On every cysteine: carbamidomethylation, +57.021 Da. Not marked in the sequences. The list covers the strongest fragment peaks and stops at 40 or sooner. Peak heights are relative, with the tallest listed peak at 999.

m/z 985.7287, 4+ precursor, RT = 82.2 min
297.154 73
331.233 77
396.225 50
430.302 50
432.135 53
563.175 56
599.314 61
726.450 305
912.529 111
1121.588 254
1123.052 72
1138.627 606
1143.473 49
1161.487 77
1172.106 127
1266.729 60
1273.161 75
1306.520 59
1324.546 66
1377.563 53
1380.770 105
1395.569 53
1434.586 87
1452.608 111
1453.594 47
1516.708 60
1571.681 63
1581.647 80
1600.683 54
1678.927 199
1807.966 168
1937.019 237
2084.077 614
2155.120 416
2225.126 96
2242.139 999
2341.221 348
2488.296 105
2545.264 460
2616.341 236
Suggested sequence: EKGQGVMSDNDYAGFVSAFEEGQLNKPEWPAQVIAK - very strong
Elemental formula: C175H263N45O57S | Theoretical neutral mass: 3938.8785 Da | Precursor mass error: +1.8 ppm | Bonds covered: 19 of 35 | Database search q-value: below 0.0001 | Taxon: Sordaria macrospora | Neutral mass: 3938.886 Da
Peak assignments: y3 +IAK = 331.233; y4 +V = 430.302; y7 +PAQ = 726.450; y8 +W = 912.529; y10 +PE = 1138.627; y11 +K = 1266.729; y12 +N = 1380.770; y15 +GQL = 1678.927; y16 +E = 1807.966; y17 +E = 1937.019; y18 +F = 2084.077; y19 +A = 2155.120; y20 +S = 2242.139; y20++ = 1121.588; y21 +V = 2341.221; y22 +F = 2488.296; y23++ +G = 1273.161; y24 +A = 2616.341; b6 = 599.314; b11 = 1161.487; b12 +Y = 1324.546; b13 +A = 1395.569; b14 +G = 1452.608; y20-NH3 = 2225.126; b3-H2O = 297.154; b11-H2O = 1143.473; b13-H2O = 1377.563; b14-H2O = 1434.586; b15-H2O = 1581.647; int PAQV = 396.225; int SDND = 432.135

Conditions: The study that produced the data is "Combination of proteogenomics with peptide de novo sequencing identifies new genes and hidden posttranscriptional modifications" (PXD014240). The sample was sourced from Sordaria macrospora. Recorded for this sample: strain: R19027 (wild type); genotype: wild type; genome: PRJNA391581; material: mycelium; time: 7 days; medium: BMM liquid medium; method: trypsin digestion, pH 8. Proteins were digested with trypsin.